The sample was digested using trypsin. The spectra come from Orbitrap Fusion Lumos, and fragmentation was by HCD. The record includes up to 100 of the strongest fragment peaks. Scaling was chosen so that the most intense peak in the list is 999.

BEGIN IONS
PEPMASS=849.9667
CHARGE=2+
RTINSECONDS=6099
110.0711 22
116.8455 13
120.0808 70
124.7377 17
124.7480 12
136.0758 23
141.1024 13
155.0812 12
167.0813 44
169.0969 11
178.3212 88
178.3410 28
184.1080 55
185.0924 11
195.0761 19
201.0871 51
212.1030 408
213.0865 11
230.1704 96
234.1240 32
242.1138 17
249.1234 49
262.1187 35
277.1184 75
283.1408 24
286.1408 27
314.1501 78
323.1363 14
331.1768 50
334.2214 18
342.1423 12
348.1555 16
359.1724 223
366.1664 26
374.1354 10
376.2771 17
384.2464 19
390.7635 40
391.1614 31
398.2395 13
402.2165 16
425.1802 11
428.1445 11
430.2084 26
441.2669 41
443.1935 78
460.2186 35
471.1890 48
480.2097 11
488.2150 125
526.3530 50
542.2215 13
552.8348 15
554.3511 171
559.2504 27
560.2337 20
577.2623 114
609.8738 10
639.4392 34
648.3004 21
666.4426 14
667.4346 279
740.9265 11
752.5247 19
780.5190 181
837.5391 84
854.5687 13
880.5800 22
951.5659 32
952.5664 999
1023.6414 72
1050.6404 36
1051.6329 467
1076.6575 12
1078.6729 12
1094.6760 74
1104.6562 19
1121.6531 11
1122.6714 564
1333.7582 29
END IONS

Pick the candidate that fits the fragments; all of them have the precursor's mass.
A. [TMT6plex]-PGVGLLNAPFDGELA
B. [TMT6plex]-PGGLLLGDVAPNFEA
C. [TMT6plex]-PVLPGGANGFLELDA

It's B: [TMT6plex]-PGGLLLGDVAPNFEA.

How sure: high
Identified fragments: {"F immonium": 120.0808, "internal AP-CO": 141.1024, "internal AP": 169.0969, "internal PN-CO": 184.1080, "y2-H2O": 201.0871, "internal PN": 212.1030, "tag ion": 230.1704, "internal NF-CO": 234.1240, "internal FE-CO": 249.1234, "internal NF": 262.1187, "internal FE": 277.1184, "internal APN": 283.1408, "internal LGD": 286.1408, "y3-H2O": 348.1555, "internal PNF": 359.1724, "y3": 366.1664, "b2": 384.2464, "internal NFE": 391.1614, "internal APNF": 430.2084, "b3": 441.2669, "y4": 480.2097, "internal PNFE": 488.2150, "a4": 526.3530, "b4": 554.3511, "y5-H2O": 559.2504, "y5-NH3": 560.2337, "y5": 577.2623, "a5": 639.4392, "y6": 648.3004, "b5": 667.4346, "a6": 752.5247, "b6": 780.5190, "b7": 837.5391, "b8": 952.5664, "a9": 1023.6414, "b9": 1051.6329, "a10": 1094.6760, "b10-H2O": 1104.6562, "b10": 1122.6714, "b12": 1333.7582}